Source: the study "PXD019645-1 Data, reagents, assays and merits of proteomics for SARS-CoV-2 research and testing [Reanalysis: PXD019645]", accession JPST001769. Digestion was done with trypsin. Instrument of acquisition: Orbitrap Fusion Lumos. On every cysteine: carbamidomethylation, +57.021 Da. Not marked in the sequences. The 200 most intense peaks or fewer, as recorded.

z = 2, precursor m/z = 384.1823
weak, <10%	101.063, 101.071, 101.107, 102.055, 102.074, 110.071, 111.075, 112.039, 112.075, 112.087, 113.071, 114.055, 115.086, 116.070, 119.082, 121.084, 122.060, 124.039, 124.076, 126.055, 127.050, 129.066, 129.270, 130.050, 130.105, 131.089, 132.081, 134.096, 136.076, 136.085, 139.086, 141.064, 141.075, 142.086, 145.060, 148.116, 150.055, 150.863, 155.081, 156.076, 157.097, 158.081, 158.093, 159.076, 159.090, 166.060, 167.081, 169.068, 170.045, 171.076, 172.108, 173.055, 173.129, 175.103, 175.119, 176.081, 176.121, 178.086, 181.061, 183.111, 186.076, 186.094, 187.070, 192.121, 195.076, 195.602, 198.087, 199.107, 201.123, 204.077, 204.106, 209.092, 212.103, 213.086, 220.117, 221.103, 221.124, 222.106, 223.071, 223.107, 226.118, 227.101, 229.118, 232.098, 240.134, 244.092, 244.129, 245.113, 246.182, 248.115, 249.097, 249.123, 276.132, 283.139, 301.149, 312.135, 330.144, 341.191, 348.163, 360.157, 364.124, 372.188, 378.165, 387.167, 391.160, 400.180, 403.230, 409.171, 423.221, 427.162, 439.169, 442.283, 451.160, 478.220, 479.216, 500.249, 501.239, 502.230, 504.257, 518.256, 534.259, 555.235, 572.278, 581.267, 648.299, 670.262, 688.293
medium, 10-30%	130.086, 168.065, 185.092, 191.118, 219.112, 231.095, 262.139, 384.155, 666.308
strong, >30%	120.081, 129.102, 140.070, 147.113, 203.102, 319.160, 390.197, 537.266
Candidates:
1) TEFAGDK, probability 99%
Modified residues: none
Calculated mass: 766.3497 Da
Share of listed intensity explained: 69%
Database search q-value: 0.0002
Measured neutral mass: 766.350 Da
Order taken from the database: none
Peak annotations: 203.102: a2+, 537.266: y5+, 319.160: y3+, 390.197: y4+, 147.113: y1+, 120.081: immonium F, 129.102: y1-H2O+, 231.095: b2+, 262.139: y2+, 219.112: internal FA, 191.118: internal FA-CO, 130.086: y1-NH3+, 666.308: y6+, 391.160: internal FAGD, 648.299: y6-H2O+, 102.055: immonium E, 101.071: internal AG-CO, 276.132: internal FAG, 204.106: a2+ isotope, 301.149: y3-H2O+, 244.092: internal AGD, 244.129: y2-H2O+, 213.086: b2-H2O+, 372.188: y4-H2O+, 129.066: internal AG, 220.117: internal FA isotope, 245.113: y2-NH3+, 121.084: immonium F isotope, 232.098: b2+ isotope, 148.116: y1+ isotope, 173.055: internal GD, 101.107: immonium K, 192.121: internal FA-CO isotope, 360.157: b3-H2O+, 378.165: b3+, 145.060: internal GD-CO, 131.089: y1-NH3+ isotope, 195.602: y4++, 102.074: internal AG-CO isotope